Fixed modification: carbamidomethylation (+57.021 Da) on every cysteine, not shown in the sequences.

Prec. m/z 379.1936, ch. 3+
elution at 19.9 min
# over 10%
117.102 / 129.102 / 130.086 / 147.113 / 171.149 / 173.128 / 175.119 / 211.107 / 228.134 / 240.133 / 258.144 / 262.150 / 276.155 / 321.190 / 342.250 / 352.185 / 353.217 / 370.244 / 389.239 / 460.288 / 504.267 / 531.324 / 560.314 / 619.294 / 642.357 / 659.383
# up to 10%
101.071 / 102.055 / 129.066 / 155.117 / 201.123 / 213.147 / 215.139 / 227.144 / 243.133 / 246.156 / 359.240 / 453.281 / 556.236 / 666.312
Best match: KIGAM[+15.9949]DDIEK
Estimated confidence: almost certain
Elemental formula: C47H82N12O18S | Calculated mass: 1134.5591 Da | Precursor mass error: -0.1 ppm | Explained intensity: 44% | Backbone bonds with an ion: 6 of 9 | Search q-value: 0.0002 | From protein: Large ribosomal subunit protein uL4 C-terminal domain-containing protein (AXG93_2779s1090, A0A176W4M1) | Order not shown by the fragments: K1-A4
Peak identities: immonium E (102.055), y1-H2O (129.102), y1-NH3 (130.086), y1 (147.113), y2-H2O (258.144), y2 (276.155), a4 (342.250), b4-NH3 (353.217), b4 (370.244), y3 (389.239), b5-CH4SO (453.281), y4 (504.267), y5 (619.294)

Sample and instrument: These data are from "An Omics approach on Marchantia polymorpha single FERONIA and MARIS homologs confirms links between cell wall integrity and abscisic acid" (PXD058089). The material is from Marchantia polymorpha. Sample details: run type: fraction series; material: thallus with rhizoids; pooled conditions: Tak-1, Tak-2, Mpfer-1, Mpmri-1; extract: strong cation exchange fractionation; fraction: SCX fraction 6. Enzyme used for proteolysis: trypsin. Tandem mass spectra were obtained on Q Exactive Plus by means of HCD fragmentation.